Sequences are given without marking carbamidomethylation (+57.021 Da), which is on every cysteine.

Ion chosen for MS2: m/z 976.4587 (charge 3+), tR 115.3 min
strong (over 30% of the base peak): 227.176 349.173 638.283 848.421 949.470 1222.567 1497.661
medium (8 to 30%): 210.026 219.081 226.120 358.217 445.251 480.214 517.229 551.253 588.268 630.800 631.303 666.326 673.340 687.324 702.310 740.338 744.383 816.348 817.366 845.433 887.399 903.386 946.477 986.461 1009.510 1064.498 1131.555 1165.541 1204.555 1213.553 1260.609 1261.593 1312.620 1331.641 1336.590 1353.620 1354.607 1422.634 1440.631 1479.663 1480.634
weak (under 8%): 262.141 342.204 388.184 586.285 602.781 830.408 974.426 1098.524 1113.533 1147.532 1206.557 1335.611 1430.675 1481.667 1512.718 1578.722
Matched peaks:
* 262.141 = y2 +DK
* 349.173 = y3 +S
* 480.214 = y4 +M
* 551.253 = y5 +A
* 638.283 = y6 +S
* 848.421 = y8 +PI
* 949.470 = y9 +T
* 1064.498 = y10 +D
* 1165.541 = y11 +T
* 1222.567 = y12 +G
* 1353.620 = y13 +M
* 1440.631 = y14 +S
* 1497.661 = y15 +G
* 227.176 = b2 +LL
* 358.217 = b3 +M
* 445.251 = b4 +S
* 673.340 = b6 +PM
* 744.383 = b7 +A
* 845.433 = b8 +T
* 946.477 = b9 +T
* 1131.555 = b11 +GQ
* 1260.609 = b12 +E
* 1331.641 = b13 +A
* 830.408 = y8-H2O
* 1147.532 = y11-H2O
* 1204.555 = y12-H2O
* 602.781 = y12-H2O^2
* 1335.611 = y13-H2O
* 1336.590 = y13-NH3
* 1422.634 = y14-H2O
* 1479.663 = y15-H2O
* 1480.634 = y15-NH3
* 740.338 = y15-H2O^2
* 1578.722 = y16-H2O
* 1113.533 = b11-H2O
* 219.081 = MS internal
* 388.184 = TTGQ internal
Shortlist:
1. LLMSPMATTGQEAVGSMGTDTPISAMSDK: confident
Modified residues: none; Precursor mass error: +3.8 ppm; Backbone bonds with an ion: 23 of 28; Precursor neutral mass: 2926.354 Da; Residues whose order the peaks leave open: P5-M6, G10-Q11, P22-I23, D28-K29

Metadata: Protease used: trypsin. Acquisition was done on Q Exactive.